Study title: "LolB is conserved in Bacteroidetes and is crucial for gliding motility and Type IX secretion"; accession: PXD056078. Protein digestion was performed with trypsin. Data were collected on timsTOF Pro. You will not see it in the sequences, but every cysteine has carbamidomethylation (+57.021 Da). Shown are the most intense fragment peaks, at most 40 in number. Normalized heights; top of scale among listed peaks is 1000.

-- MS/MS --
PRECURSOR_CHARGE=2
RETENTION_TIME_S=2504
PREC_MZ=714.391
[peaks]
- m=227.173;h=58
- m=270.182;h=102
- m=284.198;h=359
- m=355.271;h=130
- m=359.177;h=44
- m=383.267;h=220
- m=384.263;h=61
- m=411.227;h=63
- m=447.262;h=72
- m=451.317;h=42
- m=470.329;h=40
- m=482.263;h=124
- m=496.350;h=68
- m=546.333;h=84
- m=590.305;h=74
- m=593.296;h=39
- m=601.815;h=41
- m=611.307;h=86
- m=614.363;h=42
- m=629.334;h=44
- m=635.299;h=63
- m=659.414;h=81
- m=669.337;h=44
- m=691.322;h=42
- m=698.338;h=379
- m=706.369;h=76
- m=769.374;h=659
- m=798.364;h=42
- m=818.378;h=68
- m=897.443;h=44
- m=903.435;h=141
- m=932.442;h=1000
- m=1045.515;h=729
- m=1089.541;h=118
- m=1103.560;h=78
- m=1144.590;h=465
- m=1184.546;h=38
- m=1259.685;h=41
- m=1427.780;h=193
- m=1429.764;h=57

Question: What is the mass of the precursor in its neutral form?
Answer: Multiplying (m/z − 1.00728) by 2 gives a neutral mass of 1426.767 Da.

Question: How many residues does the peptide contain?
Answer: Number of residues: 13.

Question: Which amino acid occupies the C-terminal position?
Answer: K, lysine.

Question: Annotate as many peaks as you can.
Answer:
411.227 y_3
482.263 y_4
611.307 y_5
698.338 y_6
769.374 y_7
932.442 y_8
1045.515 y_9
1144.590 y_10
629.334 y_11(2+)
284.198 b_3
383.267 b_4
496.350 b_5
659.414 b_6
593.296 y_5-H2O
355.271 a_4
1427.780 parent
270.182 GLV internal
447.262 VLYA internal

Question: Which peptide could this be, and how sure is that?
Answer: IGLVLYASEAYTK - 0.99

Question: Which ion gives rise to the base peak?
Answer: m/z 932.442 is identified as y_8, representing the last 8 residues (YASEAYTK), charge 1+.

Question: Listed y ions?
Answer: y3, y4, y5, y6, y7, y8, y9, y10 and y11.

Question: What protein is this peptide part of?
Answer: Aerotolerance regulator BatA (BKM63_04765, A0A1J7BY15), residues 133 to 145 (shared; other genes: 1).

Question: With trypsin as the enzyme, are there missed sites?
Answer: Missed cleavages: none.